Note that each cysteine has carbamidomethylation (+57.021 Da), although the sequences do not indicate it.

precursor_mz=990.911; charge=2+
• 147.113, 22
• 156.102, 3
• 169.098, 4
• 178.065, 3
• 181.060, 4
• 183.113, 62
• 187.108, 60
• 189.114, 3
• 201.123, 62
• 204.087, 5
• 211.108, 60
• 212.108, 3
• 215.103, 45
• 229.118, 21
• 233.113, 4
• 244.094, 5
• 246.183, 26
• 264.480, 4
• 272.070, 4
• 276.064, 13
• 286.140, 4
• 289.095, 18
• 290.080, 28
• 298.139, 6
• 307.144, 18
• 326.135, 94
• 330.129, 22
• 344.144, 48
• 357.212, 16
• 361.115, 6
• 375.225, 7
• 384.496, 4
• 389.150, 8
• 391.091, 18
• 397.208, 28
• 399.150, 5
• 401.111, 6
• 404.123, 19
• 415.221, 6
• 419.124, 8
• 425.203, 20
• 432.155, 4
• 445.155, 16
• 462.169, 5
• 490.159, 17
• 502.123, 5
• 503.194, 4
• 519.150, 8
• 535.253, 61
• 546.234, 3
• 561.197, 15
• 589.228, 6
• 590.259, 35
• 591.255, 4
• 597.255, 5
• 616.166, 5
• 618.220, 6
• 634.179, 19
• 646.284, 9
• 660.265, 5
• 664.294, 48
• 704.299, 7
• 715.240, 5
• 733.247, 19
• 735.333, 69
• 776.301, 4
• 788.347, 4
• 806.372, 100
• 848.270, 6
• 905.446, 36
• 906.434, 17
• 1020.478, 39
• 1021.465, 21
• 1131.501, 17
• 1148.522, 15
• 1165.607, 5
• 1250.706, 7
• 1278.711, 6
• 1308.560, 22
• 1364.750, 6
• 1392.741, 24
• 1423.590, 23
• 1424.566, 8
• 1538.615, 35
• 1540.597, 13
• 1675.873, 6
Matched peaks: 147.113 y1, 187.108 int VD-CO, 201.123 a2, 211.108 b2-H2O, 215.103 int VD, 229.118 b2, 244.094 int QD, 246.183 y2, 272.070 int EC-H2O, 276.064 int DC, 286.140 int DVA, 289.095 int CQ, 290.080 int EC, 326.135 b3-H2O, 330.129 int DVD, 344.144 b3, 357.212 y3-H2O, 361.115 int AEC, 375.225 y3, 389.150 int CEV, 391.091 int DDC, 401.111 int ECE-H2O, 404.123 int DCQ, 419.124 int ECE, 425.203 b4-H2O, 432.155 int AAEC, 445.155 int DVDD, 490.159 int VDDC, 503.194 int CQDV, 519.150 int DDCQ, 535.253 y4, 646.284 y5-H2O, 664.294 y5, 735.333 y6, 788.347 y7-H2O, 806.372 y7, 905.446 y8, 1020.478 y9, 1131.501 y10-NH3, 1148.522 y10, 1308.560 y11, 1423.590 y12, 1538.615 y13
Leading candidate: EVDVDDCQDVAAECEVK
Confidence: 99%
Explained intensity: 73%
Backbone bonds with an ion: 15 of 16
From protein: Thioredoxin (TXN, O97508)
Residues: 56-72
Species: Equus caballus
Observed mass: 1979.807 Da
Specificity: one end was not made by the enzyme

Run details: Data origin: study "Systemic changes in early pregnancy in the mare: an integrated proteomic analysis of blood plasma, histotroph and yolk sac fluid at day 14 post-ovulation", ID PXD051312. Sample from Equus caballus. Proteolysis was carried out with trypsin. Fragmented using HCD.